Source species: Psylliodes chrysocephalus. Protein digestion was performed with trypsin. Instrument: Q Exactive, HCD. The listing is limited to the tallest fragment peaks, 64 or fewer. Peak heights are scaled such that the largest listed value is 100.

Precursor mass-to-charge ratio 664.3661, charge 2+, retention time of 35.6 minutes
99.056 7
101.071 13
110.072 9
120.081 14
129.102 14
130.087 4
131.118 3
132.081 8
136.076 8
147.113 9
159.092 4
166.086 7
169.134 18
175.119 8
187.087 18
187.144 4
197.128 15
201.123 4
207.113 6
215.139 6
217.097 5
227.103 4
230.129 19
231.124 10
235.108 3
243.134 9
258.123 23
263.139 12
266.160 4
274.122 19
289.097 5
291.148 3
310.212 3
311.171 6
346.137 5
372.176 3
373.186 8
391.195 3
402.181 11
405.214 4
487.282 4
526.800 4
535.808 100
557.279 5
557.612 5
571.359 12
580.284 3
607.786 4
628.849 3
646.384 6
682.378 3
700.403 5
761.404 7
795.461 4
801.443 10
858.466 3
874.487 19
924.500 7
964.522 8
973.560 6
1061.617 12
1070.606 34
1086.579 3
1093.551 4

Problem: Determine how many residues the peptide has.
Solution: 11 residues in total.

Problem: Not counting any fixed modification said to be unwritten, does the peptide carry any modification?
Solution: Nope.

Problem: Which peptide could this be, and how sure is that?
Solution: AWPVIDKELEK
How sure: confident
Could also be: nothing close

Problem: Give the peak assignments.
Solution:
129.10	y1-H2O+
130.09	y1-NH3+
147.11	y1+
159.09	W immonium
230.13	a2+
258.12	b2+
310.21	int(PVI)
372.18	int(ELE)
487.28	y8++
526.80	b9++
535.81	y9++
628.85	y10++
646.38	y5+
682.38	int(PVIDKE)
761.40	y6+
874.49	y7+
973.56	y8+
1070.61	y9+

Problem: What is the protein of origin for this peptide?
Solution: Thioredoxin domain-containing protein 17 (PSYICH_LOCUS2446, A0A9P0G9C1), residues 66 to 76.

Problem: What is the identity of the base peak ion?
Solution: m/z 535.808 is y9++: the last 9 residues (PVIDKELEK), charge 2+.

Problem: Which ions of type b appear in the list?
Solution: b2 and b9.